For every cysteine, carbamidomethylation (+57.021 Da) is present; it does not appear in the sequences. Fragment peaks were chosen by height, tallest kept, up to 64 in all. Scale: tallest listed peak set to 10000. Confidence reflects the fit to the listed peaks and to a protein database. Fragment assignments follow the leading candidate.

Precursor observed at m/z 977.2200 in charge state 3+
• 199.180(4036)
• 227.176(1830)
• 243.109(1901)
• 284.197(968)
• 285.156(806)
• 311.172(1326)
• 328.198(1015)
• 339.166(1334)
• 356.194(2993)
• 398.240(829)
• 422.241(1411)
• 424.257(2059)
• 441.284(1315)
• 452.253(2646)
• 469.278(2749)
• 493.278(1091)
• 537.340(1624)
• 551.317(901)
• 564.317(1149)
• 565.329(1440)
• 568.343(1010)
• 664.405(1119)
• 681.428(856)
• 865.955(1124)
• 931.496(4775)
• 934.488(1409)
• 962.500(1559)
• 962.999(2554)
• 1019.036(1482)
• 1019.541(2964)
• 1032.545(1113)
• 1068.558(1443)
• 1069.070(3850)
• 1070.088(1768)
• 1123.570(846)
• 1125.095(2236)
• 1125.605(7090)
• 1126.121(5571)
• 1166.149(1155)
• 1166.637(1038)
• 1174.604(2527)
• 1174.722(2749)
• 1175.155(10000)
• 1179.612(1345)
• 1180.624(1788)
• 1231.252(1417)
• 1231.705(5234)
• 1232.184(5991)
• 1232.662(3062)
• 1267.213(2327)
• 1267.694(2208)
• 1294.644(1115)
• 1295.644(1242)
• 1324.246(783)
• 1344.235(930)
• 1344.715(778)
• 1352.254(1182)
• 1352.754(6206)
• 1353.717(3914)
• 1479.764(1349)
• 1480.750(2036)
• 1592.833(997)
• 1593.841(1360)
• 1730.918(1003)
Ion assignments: 199.180 -> a2, 227.176 -> b2, 243.109 -> internal-GNA, 284.197 -> b3, 285.156 -> internal-LGN, 356.194 -> internal-LGNA, 398.240 -> b4, 422.241 -> y3, 441.284 -> a5, 452.253 -> b5-NH3, 469.278 -> b5, 493.278 -> y4, 564.317 -> y5, 565.329 -> b6-NH3, 664.405 -> b7-NH3, 681.428 -> b7, 931.496 -> y9, 962.500 -> y18 2+, 962.999 -> y18 2+ isotope, 1019.036 -> y19 2+, 1019.541 -> y19 2+ isotope, 1032.545 -> y10, 1068.558 -> y20 2+, 1125.095 -> y21 2+, 1166.149 -> y22-NH3 2+, 1175.155 -> b23-NH3 2+, 1179.612 -> y11, 1180.624 -> y11 isotope, 1294.644 -> y12, 1295.644 -> y12 isotope, 1352.254 -> y26 2+, 1479.764 -> y14, 1592.833 -> y15, 1593.841 -> y15 isotope
ID: LLGNAIVIVLGHHLGKDFTPAAQAAFQK 98%
Calculated mass: 2928.6338 Da
Bonds covered: 17 of 27
Stretches of unproven order: I6-V7, G11-H13, G15-K16, P20-Q23, F26-K28

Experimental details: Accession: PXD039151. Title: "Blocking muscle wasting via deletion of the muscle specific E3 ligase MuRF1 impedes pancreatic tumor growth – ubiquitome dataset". Source species: Mus musculus. Recorded for this sample: material: tibialis anterior muscle (pooled); extract: diGly (K-ε-GG) ubiquitin remnant peptide enrichment. Digestion protease: trypsin. MS instrument: Orbitrap Fusion Lumos | fragmentation: HCD.